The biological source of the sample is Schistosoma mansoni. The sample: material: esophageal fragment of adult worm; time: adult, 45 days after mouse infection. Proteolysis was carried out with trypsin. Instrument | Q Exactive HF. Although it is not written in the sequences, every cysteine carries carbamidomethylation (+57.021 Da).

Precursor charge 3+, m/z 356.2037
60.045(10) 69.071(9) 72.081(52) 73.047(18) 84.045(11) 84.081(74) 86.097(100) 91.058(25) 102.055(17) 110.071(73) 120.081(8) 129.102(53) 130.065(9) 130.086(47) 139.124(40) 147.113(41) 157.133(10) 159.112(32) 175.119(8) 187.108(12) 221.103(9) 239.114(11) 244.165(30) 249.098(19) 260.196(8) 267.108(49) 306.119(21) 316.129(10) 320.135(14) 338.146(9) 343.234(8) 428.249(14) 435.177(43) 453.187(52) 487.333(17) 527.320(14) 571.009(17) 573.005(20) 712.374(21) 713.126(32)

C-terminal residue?
Lysine, K.

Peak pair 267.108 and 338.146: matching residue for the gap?
Spacing 71.038 -> alanine (A), residue mass 71.037.

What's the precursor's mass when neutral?
1065.589 Da; that is (m/z − 1.00728) times 3.

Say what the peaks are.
{"84.045": "imm E-H2O", "84.081": "imm K-NH3", "86.097": "imm L/I", "102.055": "a1", "110.071": "imm H", "129.102": "y1-H2O", "130.086": "y1-NH3", "147.113": "y1", "239.114": "a2", "249.098": "b2-H2O", "267.108": "b2", "320.135": "b3-H2O", "338.146": "b3", "487.333": "y4"}

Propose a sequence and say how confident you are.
{"EHALEAIRK": "high, 98%"}

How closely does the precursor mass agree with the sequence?
With a calculated m/z of 356.2050, the error comes to -3.6 ppm.

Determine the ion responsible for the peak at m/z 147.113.
m/z: 147.113 | Ion: y1 | Description: the last residue (K), charge 1+

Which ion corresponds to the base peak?
Peak at m/z 86.097, assigned imm L/I: the immonium ion of leucine or isoleucine.

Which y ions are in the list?
y1 and y4.